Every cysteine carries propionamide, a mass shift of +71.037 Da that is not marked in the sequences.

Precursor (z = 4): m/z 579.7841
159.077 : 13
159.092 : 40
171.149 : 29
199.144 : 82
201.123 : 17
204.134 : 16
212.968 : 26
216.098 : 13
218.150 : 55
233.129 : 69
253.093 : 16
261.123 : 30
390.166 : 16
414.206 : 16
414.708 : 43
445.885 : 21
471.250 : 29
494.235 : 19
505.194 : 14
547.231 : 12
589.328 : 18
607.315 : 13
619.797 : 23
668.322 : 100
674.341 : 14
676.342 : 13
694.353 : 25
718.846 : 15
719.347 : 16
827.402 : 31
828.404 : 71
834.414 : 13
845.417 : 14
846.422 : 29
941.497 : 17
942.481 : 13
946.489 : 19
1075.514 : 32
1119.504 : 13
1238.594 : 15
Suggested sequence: LQHDLSWTPYEDIEKQDAK (confident, 99%)
Mods: none | Elemental formula: C103H154N26O35 | Monoisotopic mass: 2315.1070 Da | Error: +0.1 ppm | Bond coverage: 10 of 18 | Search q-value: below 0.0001 | Source protein: Chromosome 3 C1orf50 homolog (C3H1orf50, F1MZT6) | Position in protein: 163-181 | Species: Bos taurus | Observed mass: 2315.107 Da | Residues whose order the peaks leave open: L1-D4, D12-E14, K15-D17, A18-K19
Fragment assignments:
159.092	W immonium
201.123	y2-NH3
218.150	y2
390.166	int(PYE)
445.885	y11^3+
494.235	b4
505.194	int(PYED)
589.328	y5
607.315	b5
619.797	y10^2+
668.322	y11^2+
676.342	b6-H2O
694.353	b6
718.846	y12^2+
719.347	y12^2+ M+1
946.489	y8
1075.514	y9
1238.594	y10

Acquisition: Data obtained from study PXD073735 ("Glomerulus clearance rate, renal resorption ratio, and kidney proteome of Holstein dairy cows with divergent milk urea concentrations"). In terms of species, the sample is from Bos taurus. Experimental condition: strain: German Holstein; material: kidney cortex and medulla; medium: total mixed ration, 15% crude protein. The protease used was trypsin. Source instrument: Q Exactive HF.